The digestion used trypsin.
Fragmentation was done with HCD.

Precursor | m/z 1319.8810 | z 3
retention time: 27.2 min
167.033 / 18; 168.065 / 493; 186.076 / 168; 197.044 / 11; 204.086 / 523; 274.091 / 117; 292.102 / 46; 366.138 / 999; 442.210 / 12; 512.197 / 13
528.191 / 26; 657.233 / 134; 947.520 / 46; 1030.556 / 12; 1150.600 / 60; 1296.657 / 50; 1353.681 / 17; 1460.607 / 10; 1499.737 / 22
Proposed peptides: unknown